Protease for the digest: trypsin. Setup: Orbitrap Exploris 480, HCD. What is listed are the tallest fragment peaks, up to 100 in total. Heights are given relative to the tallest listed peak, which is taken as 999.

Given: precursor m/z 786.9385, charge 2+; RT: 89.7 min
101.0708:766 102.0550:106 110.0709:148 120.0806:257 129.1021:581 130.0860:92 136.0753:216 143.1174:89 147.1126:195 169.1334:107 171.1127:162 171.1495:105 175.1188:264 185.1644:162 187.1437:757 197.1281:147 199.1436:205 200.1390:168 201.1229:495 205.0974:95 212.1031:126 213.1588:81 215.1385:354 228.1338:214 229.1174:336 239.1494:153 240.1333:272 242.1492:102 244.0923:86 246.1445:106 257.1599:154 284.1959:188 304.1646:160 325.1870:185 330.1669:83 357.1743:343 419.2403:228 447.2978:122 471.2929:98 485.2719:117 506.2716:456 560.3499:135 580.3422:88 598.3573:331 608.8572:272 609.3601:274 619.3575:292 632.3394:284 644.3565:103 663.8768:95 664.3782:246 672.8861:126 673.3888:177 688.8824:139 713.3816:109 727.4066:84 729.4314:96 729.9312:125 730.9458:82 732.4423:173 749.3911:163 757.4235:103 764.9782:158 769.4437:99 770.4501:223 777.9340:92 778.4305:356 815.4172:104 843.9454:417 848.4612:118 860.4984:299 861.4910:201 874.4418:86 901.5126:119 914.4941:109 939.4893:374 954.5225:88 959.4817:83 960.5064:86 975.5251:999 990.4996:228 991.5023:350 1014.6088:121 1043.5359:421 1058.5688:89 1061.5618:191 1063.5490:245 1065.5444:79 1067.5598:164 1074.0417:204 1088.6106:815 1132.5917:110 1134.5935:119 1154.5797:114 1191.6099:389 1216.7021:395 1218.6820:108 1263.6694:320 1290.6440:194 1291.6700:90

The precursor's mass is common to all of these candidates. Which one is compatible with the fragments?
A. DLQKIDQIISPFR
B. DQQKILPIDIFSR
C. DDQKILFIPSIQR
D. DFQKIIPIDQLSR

DLQKIDQIISPFR (A). Matched ions (b and y): 18 for A, 3 for B, 4 for C and 3 for D.

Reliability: secure
Identified fragments: 975.5251: y8, 1088.6106: y9, 101.0708: imm Q, 201.1229: a2, 506.2716: y4, 1216.7021: y10, 778.4305: precursor-NH3++, 357.1743: b3, 229.1174: b2, 598.3573: b5, 860.4984: y7, 619.3575: y5, 609.3601: y10++ M+1, 608.8572: y10++, 175.1188: y1, 120.0806: imm F, 664.3782: y11-NH3++, 419.2403: y3, 673.3888: y11++ M+1, 732.4423: y6, 672.8861: y11++, 729.9312: y12++ M+1, 485.2719: b4, 713.3816: b6, 729.4314: y12++, 663.8768: y11-H2O++, 777.9340: precursor-H2O++, 580.3422: b5-H2O, 954.5225: b8